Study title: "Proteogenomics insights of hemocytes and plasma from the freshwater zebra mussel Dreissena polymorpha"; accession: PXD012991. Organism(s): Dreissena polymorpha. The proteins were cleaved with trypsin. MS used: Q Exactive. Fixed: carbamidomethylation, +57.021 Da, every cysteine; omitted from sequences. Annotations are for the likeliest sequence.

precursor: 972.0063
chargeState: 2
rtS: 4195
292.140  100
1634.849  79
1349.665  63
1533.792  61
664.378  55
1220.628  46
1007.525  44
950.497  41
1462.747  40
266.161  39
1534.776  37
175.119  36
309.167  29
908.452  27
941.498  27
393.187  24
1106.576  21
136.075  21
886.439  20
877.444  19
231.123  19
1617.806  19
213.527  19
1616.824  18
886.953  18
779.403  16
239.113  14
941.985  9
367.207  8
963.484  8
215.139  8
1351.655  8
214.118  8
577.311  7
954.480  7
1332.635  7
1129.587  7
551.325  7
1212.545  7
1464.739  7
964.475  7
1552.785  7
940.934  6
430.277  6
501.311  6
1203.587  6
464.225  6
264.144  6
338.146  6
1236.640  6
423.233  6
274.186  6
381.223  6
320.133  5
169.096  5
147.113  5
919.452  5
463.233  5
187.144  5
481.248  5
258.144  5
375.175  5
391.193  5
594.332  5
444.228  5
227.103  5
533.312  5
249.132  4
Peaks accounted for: 136.075 [Imm-Y], 175.119 [y1], 214.118 [internal-NV], 239.113 [internal-HT], 274.186 [y2], 292.140 [b2-NH3], 309.167 [b2], 393.187 [b3-NH3], 423.233 [internal-HTAL], 430.277 [y4], 463.233 [b4-H2O], 464.225 [b4-NH3], 481.248 [b4], 501.311 [y5], 577.311 [b5-NH3], 594.332 [b5], 664.378 [y6], 779.403 [y7], 877.444 [y16-H2O++], 886.439 [y16++], 908.452 [y8], 919.452 [b8-NH3], 963.484 [precursor-NH3++], 1007.525 [y9], 1106.576 [y10], 1203.587 [y11-NH3], 1220.628 [y11], 1332.635 [y12-NH3], 1349.665 [y12], 1462.747 [y13], 1533.792 [y14], 1616.824 [y15-H2O], 1617.806 [y15-NH3], 1634.849 [y15]
Peptide: [Carbamyl]-KHTALENVVEDYAGVVR
Estimated confidence: 50%
Next best: K[Carbamyl]HTALENVVEDYAGVVR [40%]
These differ only in where the modification sits.